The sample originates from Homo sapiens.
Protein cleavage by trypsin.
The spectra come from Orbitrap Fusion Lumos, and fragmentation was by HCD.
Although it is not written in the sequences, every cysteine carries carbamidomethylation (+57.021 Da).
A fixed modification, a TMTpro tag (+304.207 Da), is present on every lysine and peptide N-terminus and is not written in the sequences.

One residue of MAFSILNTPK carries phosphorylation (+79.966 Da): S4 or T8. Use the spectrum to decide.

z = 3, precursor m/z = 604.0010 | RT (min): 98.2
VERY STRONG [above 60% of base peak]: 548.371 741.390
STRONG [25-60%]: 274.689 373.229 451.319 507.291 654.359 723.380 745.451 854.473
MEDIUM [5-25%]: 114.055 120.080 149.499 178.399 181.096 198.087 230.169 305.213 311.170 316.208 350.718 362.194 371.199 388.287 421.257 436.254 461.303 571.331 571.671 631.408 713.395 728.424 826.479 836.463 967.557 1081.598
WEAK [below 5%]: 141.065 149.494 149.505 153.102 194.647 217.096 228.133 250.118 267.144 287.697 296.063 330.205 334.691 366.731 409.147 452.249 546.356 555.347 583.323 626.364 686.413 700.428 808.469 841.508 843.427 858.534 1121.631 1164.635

Agreement with b4 at 741.390, b5 at 854.473 and b6 at 967.557 is found for T8 but not for S4. The site is T8, and the peptide is written MAFSILNT[Phospho]PK.

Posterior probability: 99%
Fragment ions: imm. F 120.080, internal LN 228.133, y2 2+ 274.689, internal NT[Phospho] 296.063, intact tag 305.213, y3-H3PO4 2+ 316.208, y4-H3PO4 2+ 373.229, internal LNT[Phospho] 409.147, b1 436.254, y1 451.319, b2 507.291, y2 548.371, a3 626.364, y3-H3PO4 631.408, b3 654.359, a4 713.395, b4-H2O 723.380, b4 741.390, y4-H3PO4 745.451, a5 826.479, b5-H2O 836.463, y4 843.427, b5 854.473, y5-H3PO4 858.534, b6 967.557, b7 1081.598, b8-H3PO4 1164.635